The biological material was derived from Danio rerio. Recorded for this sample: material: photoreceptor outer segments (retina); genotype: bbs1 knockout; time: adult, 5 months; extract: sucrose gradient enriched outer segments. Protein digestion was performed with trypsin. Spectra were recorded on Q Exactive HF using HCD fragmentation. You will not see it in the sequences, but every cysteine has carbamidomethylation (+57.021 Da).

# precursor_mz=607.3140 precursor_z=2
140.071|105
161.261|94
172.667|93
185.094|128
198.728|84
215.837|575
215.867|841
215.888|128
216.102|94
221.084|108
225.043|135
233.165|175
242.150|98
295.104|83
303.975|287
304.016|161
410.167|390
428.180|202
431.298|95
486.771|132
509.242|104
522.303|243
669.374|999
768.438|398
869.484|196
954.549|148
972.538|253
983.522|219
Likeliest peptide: ETNTVFSFLR, probability 99%
Modified residues: none | Precursor error: -0.4 ppm | Explained intensity: 34% | Protein: SH3 domain-binding glutamic acid-rich-like protein 2 (sh3bgrl2, Q6GMK7) | Residues: 87-96 | Measured neutral mass: 1212.613 Da | Residues the ladder does not order: E1-T2, S7-R10
Identified fragments: 428.180: b4-H2O; 522.303: y4; 669.374: y5; 768.438: y6; 869.484: y7; 983.522: y8